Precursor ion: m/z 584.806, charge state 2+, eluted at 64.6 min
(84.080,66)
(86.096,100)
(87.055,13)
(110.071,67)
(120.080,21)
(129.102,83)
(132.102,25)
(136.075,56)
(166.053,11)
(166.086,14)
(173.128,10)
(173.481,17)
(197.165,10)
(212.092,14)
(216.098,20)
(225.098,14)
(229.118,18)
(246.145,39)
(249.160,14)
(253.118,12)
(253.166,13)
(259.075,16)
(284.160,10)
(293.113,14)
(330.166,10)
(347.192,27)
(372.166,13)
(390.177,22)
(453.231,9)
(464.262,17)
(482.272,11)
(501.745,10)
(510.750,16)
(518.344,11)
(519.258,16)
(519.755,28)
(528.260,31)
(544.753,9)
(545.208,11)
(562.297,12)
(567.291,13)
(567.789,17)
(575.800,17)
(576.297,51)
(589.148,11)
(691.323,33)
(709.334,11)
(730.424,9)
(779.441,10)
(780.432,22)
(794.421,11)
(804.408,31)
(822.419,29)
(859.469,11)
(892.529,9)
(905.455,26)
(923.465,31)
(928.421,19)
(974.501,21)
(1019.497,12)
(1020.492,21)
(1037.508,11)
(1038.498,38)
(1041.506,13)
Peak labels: 132.102 -> y1; 246.145 -> y2; 347.192 -> y3; 779.441 -> y6; 892.529 -> y7; 709.334 -> b5; 822.419 -> b6; 923.465 -> b7; 1037.508 -> b8; 519.258 -> b8^2; 229.118 -> y2-17; 330.166 -> y3-17; 259.075 -> b2-18; 482.272 -> b4-64; 528.260 -> b4-18; 691.323 -> b5-18; 804.408 -> b6-18; 859.469 -> b7-64; 905.455 -> b7-18; 453.231 -> b7-18^2; 1019.497 -> b8-18; 794.421 -> a6; 575.800 -> p-18^2; 576.297 -> p-17^2; 216.098 -> int. TN; 86.096 -> L/I immonium; 87.055 -> N immonium; 136.075 -> Y immonium
Ranked matches: {"EM(ox)LRYITNL": 0.99}
PTMs: oxidation on M2
Monoisotopic mass: 1167.5958 Da
Intensity explained: 49%
Bonds covered: 6 of 8
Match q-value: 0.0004
From protein: Testis-specific Y-encoded-like protein 1 (TSPYL1, Q9H0U9)
Residues: 299-307
Another precursor seems to contribute: KLYEFVHSF/2 at m/z 585.30, with 166.086 -> y1; 253.118 -> y2; 390.177 -> y3; 780.432 -> b6; 928.421 -> y7; 1041.506 -> y8

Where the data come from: Species: Homo sapiens. Experimental condition: run type: fraction series; strain: SK-N-MC expressing HLA-A*02:01; material: cells; health: Ewing sarcoma; treatment: interferon gamma; dose: 100 IU/mL; time: 24 h; extract: HLA class I peptides (bb7.2 immunoprecipitation); fraction: 6. The peptides went into the measurement without being digested by a protease. Precursors were fragmented using HCD; instrument: Orbitrap Fusion.